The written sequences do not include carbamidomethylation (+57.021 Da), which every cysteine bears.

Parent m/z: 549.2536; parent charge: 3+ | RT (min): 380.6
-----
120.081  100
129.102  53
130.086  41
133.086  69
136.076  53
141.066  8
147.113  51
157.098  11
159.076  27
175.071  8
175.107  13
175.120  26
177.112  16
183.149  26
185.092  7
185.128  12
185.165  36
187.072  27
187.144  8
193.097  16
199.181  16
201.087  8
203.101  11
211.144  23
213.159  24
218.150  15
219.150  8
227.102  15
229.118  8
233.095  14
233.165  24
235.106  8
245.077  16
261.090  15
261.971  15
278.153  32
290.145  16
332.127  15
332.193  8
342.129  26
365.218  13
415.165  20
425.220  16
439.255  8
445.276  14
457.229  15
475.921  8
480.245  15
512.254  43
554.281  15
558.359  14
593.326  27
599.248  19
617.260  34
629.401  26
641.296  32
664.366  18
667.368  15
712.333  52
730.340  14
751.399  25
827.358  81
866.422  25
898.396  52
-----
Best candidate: TTMEATIADAESFMK
Confidence in the match: secure
Other candidates: n/a
Molecular formula: C69H112N16O26S2
Monoisotopic mass: 1644.7375 Da
Precursor error: +0.9 ppm
Intensity explained: 42%
Backbone bonds with an ion: 9 of 14
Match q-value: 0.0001
Stretches of unproven order: M3-I7
Labelled peaks: 120.081 (immonium F), 129.102 (y1-H2O), 130.086 (y1-NH3), 147.113 (y1), 175.107 (a2), 185.092 (b2-H2O), 203.101 (b2), 278.153 (y2), 332.127 (internal MEA), 425.220 (y3), 512.254 (y4), 617.260 (b6-H2O), 641.296 (y5), 712.333 (y6), 730.340 (b7-H2O), 827.358 (y7), 898.396 (y8)

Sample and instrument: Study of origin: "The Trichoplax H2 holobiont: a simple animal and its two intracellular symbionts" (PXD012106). Organism(s): Trichoplax sp. H2. FASP digestion of pooled Trichoplax (10 or 30 animals), 0.8-3 ug peptide, nanoLC 75 cm C18 column with 460 min gradient, Q Exactive Plus. Sample conditions: material: whole animals. The digest was prepared with trypsin. Dissociation method: HCD.